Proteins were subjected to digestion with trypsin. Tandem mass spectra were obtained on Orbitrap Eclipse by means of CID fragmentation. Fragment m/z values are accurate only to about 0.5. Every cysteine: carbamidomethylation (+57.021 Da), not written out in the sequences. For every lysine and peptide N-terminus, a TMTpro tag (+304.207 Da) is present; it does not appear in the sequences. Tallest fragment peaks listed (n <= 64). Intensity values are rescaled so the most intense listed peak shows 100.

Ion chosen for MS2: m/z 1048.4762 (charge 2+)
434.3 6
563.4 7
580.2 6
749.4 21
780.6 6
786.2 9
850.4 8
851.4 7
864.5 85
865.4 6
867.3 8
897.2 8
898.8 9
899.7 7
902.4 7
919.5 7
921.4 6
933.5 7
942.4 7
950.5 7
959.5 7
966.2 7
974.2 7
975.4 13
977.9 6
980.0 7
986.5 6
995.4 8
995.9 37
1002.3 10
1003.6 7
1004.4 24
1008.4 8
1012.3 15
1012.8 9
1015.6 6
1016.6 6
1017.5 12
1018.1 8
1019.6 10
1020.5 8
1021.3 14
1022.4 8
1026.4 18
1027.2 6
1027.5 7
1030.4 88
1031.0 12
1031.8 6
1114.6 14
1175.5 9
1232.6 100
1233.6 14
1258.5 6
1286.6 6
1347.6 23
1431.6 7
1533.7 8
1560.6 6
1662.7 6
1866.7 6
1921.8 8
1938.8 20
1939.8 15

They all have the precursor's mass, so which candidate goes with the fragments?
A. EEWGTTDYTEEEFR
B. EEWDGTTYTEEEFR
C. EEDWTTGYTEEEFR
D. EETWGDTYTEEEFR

Option: B; peptide: EEWDGTTYTEEEFR.

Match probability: 0.99
Marked peaks:
580.2 → y4
1175.5 → y9
1232.6 → y10 +G
1347.6 → y11 +D
1533.7 → y12 +W
1662.7 → y13 +E
434.3 → b1 +E
563.4 → b2 +E
749.4 → b3 +W
864.5 → b4 +D
921.4 → b5 +G
1286.6 → b8 +TTY
1921.8 → b13
1004.4 → b6-H2O
1258.5 → a8
865.4 → b4 13C
1233.6 → y10 13C